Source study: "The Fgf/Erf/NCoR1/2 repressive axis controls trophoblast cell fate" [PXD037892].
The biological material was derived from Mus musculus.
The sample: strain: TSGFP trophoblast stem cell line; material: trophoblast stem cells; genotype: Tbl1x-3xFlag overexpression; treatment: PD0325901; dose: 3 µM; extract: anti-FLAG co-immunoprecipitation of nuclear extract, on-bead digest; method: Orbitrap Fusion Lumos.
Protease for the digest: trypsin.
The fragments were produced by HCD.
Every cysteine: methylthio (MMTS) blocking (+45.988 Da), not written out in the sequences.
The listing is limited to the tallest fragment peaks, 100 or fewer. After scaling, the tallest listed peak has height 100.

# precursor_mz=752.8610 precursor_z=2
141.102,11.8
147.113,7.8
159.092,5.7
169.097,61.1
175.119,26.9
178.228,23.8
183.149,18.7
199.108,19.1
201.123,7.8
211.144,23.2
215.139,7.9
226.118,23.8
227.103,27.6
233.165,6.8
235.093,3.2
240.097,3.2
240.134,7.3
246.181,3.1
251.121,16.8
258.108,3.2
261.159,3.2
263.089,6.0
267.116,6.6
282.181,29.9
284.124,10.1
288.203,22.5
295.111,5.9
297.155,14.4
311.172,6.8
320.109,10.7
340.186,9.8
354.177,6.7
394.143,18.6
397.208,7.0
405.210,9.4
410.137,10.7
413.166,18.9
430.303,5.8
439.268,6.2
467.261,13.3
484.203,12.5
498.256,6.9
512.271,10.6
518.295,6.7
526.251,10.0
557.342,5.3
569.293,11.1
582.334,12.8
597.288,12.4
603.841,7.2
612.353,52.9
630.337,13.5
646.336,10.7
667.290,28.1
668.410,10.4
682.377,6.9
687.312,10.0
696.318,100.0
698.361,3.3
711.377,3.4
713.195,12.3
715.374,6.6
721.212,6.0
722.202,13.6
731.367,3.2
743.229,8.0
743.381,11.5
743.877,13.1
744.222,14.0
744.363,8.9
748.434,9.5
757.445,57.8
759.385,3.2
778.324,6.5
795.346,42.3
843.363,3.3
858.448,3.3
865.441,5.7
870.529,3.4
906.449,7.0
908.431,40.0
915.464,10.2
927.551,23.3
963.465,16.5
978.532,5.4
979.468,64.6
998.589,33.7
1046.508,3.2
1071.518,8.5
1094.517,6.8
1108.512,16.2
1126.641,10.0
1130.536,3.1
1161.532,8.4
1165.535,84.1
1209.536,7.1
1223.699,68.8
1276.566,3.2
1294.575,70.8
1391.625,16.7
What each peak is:
  175.119 y1
  183.149 a2
  211.144 b2
  240.097 int. GEA-18
  258.108 int. GEA
  284.124 int. PEG
  340.186 b3
  397.208 b4
  405.210 y3
  413.166 int. PEGE
  484.203 int. PEGEA
  498.256 a5
  518.295 y4
  526.251 b5
  569.293 a6
  597.288 b6
  667.290 y5
  687.312 y12-18(2+)
  696.318 y12(2+)
  778.324 y6-17
  795.346 y6
  908.431 y7
  979.468 y8
  1108.512 y9
  1165.535 y10
  1276.566 y11-18
  1294.575 y11
  1391.625 y12
Sequence: LPEGEALQCLTER
Assignment confidence: 0.99
PTMs: only the fixed ones; Formula: C62H105N17O22S2; Theoretical neutral mass: 1503.7062 Da; Intensity explained: 42%; Backbone bonds with an ion: 11 of 12